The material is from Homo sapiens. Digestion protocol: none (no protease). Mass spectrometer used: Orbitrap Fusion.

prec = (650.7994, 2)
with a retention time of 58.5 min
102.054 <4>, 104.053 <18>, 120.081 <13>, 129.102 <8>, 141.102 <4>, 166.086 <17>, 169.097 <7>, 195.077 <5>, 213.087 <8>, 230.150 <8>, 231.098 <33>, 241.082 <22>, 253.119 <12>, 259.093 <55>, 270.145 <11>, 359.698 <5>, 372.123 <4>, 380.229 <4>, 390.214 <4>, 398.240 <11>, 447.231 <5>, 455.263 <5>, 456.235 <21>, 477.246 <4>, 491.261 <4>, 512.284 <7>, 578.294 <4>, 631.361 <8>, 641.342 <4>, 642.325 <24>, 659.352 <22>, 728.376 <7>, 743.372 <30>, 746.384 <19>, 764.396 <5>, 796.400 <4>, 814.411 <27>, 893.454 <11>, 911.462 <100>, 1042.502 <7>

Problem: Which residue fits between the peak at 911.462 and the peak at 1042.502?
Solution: The step is 131.040; methionine (M) has residue mass 131.040 and matches it.

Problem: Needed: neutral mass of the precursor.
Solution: In daltons, 1299.584, from (m/z − 1.00728) × 2.

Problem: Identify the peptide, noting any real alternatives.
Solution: EEMPATKGGFSF [0.99]

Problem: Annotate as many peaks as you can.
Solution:
a1+ 102.054
M immonium 104.053
F immonium 120.081
PA-CO internal 141.102
y1+ 166.086
PA internal 169.097
TK internal 230.150
a2+ 231.098
b2-H2O+ 241.082
y2+ 253.119
b2+ 259.093
PAT internal 270.145
b3-H2O+ 372.123
KGGF internal 390.214
PATK internal 398.240
y9-H2O++ 447.231
PATKG internal 455.263
y9++ 456.235
PATKGG internal 512.284
y6+ 642.325
y7+ 743.372
y8-H2O+ 796.400
y8+ 814.411
y9-H2O+ 893.454
y9+ 911.462
y10+ 1042.502

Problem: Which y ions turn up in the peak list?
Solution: y1, y2, y6, y7, y8, y9 and y10.